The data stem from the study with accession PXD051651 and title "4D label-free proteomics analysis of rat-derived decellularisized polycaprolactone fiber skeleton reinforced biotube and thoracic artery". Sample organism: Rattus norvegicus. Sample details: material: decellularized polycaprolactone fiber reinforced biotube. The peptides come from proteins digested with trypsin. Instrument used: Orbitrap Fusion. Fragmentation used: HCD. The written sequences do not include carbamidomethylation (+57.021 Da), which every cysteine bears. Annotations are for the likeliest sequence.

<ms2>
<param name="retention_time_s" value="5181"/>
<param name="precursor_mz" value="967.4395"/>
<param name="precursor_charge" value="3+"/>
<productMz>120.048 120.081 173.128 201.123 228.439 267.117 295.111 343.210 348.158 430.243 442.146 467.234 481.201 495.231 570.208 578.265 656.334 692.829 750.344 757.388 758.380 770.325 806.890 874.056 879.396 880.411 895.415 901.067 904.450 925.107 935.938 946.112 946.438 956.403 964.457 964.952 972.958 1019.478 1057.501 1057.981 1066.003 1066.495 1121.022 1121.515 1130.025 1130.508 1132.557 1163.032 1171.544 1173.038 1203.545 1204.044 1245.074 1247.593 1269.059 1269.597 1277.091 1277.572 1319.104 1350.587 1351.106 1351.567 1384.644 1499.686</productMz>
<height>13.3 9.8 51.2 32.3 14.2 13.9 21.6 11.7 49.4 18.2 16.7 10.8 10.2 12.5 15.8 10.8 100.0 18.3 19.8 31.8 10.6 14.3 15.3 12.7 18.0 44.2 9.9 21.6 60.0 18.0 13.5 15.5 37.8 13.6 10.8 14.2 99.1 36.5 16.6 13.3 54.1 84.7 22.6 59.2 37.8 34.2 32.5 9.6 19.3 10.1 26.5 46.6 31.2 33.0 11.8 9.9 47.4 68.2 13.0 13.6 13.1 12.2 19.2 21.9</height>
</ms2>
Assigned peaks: y6+ (656.334), y17++ (972.958), y8+ (904.450), y19-NH3++ (1121.515), y18++ (1066.003), a2+ (173.128), b3+ (348.158), y21++ (1277.091), y20++ iso1 (1204.044), y15++ (880.411), y19++ (1130.025), y9+ (1019.478), y11+ (1247.593), y10+ (1132.557), b2+ (201.123), y7+ (757.388), y21-CH4SO++ (1245.074), y20++ (1203.545), y19-H2O++ (1121.022), y13+ (1499.686), internal M(ox)F (295.111), y13++ (750.344), y20-CH4SO++ (1171.544), y12+ (1384.644), y12++ (692.829), y4+ (430.243), internal M(ox)FM(ox) (442.146), y18-NH3++ (1057.501), internal M(ox)FM(ox)Q (570.208), precursor-CH4SO+++ (946.112), y14++ (806.890), b6+ (770.325), y17-NH3++ iso1 (964.952), internal M(ox)F-CO (267.117), y22++ (1350.587), b7+ (956.403), y16-NH3++ (935.938), b4+ (495.231), y3+ (343.210), a4+ (467.234), y17-NH3++ (964.457), b5-CH4SO+ (578.265), internal IDHD (481.201), immonium F (120.081)
Best match: SLM(ox)FM(ox)QWGQFIDHDLDFTPESPAR
Match confidence: 0.99
Next best: none close
PTMs: oxidation on M3 and oxidation on M5
Calculated mass: 2899.2946 Da
Error: +0.7 ppm
Backbone bonds with an ion: 18 of 23
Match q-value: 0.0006
Protein's organism: Rattus norvegicus